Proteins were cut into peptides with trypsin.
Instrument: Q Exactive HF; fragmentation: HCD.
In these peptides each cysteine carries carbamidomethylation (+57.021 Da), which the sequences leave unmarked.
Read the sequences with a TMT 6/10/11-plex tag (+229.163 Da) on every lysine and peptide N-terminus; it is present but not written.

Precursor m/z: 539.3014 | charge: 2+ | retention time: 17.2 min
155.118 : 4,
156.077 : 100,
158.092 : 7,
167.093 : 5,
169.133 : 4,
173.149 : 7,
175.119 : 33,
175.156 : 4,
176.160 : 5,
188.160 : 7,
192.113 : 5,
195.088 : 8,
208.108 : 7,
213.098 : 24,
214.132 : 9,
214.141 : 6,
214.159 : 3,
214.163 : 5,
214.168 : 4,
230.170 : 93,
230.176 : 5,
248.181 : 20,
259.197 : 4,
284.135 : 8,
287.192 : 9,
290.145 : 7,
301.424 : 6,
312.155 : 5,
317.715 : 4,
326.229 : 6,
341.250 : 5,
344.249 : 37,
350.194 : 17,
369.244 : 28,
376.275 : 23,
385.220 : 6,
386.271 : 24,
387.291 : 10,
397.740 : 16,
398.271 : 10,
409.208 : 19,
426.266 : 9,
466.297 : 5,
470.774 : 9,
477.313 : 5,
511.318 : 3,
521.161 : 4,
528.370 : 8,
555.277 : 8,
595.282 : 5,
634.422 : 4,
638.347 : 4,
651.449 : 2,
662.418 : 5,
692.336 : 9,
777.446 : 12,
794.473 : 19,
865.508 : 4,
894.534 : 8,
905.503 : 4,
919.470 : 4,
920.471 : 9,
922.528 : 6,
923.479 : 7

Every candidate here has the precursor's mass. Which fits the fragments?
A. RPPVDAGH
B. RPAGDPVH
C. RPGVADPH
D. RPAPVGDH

A
Totals of matched b and y ions: 10 for A, 5 for B, 5 for C and 5 for D.

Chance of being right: 90%
What each peak is:
  156.077 y1
  230.170 tag ion
  386.271 b1
  213.098 y2
  794.473 b5
  409.208 internal PPVD
  397.740 b5++
  777.446 b5-NH3
  692.336 y7
  195.088 y2-H2O
  894.534 a7
  284.135 y3
  922.528 b7
  466.297 b2-NH3
  595.282 y6
  662.418 b4-NH3
  312.155 internal PVD
  865.508 b6
  905.503 b7-NH3